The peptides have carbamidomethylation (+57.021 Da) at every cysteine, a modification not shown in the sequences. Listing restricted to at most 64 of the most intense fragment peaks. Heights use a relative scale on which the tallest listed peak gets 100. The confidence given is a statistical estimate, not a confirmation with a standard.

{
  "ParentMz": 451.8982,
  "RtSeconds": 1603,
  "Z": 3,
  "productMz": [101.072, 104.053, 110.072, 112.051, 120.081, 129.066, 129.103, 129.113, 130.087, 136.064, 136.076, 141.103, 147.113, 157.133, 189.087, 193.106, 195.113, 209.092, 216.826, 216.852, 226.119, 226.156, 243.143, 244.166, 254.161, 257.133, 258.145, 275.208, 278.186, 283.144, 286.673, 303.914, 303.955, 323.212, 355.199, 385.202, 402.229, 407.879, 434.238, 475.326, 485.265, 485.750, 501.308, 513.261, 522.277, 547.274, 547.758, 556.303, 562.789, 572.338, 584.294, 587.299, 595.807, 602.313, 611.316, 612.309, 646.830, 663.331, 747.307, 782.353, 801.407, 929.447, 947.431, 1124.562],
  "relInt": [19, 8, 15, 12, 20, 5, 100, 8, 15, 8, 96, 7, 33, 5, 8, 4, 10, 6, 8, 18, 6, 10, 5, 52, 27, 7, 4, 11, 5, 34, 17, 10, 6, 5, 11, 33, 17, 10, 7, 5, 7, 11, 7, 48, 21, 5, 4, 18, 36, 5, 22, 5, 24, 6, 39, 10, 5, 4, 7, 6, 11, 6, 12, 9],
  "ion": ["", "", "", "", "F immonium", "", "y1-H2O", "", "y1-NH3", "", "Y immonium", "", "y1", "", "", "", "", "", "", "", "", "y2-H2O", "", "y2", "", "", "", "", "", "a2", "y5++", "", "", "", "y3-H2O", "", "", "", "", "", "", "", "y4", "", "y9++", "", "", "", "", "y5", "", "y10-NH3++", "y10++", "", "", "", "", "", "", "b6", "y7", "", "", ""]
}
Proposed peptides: {"YFNKNDAKEPK": "confident"}
Modified residues: none; Theoretical neutral mass: 1352.6725 Da; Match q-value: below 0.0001; Neutral mass: 1352.673 Da; Stretches of unproven order: N3-K4, N5-D6, K8-E9
Likely co-fragmented peptide: RPMQAPPGHDQDSLKK (4+), giving b2 254.161, y2 275.208, b3 385.202, y4 475.326, b4 513.261, b5 584.294, y10 1124.562

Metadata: The origin of the sample is Mus musculus. The sample: genotype: wild type; health: healthy. Digestion protease: trypsin. Instrument used: Q Exactive HF-X. Fragmentation used: HCD.